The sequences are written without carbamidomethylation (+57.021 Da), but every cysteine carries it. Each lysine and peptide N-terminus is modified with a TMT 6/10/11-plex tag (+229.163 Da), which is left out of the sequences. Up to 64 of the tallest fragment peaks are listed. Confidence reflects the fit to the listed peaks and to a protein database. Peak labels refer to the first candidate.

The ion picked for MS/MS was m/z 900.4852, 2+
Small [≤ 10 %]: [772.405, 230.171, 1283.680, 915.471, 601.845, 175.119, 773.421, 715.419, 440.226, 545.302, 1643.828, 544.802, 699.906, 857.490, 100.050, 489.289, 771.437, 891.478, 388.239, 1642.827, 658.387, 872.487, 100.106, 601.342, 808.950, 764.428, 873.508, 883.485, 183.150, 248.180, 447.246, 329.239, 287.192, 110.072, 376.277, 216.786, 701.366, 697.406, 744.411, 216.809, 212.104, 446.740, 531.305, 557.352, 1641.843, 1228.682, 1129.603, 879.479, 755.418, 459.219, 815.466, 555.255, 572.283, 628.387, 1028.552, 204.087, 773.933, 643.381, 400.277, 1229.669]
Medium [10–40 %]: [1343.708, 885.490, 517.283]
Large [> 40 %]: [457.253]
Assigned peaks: 175.119 -> y1 +R | 457.253 -> y4 +PNA | 572.283 -> y5 +D | 915.471 -> y8 +PFV | 1028.552 -> y9 +L | 1283.680 -> y12 +PSA | 287.192 -> b1 +G | 388.239 -> b2 +T | 517.283 -> b3 +E | 701.366 -> b5 +PS | 772.405 -> b6 +A | 885.490 -> b7 +L | 1129.603 -> b9 +PF | 1228.682 -> b10 +V | 1343.708 -> b11 +D | 440.226 -> y4-NH3 | 555.255 -> y5-NH3 | 489.289 -> a3 | 744.411 -> a6 | 857.490 -> a7 | 891.478 -> prec-H2O++ | 212.104 -> int PN | 230.171 -> tag ion
Candidates, best first:
* GTEPSALPFVDPNAR 90%
Mods: only the fixed ones | Monoisotopic mass: 1798.9417 Da | Precursor mass error: +7.9 ppm | Share of listed intensity explained: 67% | Backbone bonds with an ion: 10 of 14 | Organism: Rattus norvegicus | Precursor neutral mass: 1798.956 Da

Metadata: Sample source (organism): Rattus norvegicus. Recorded for this sample: material: adenohypophysis; multiplexed conditions: negative control and GnRH (gonadorelin) treated. The proteins underwent trypsin digestion. Setup: Q Exactive HF, HCD.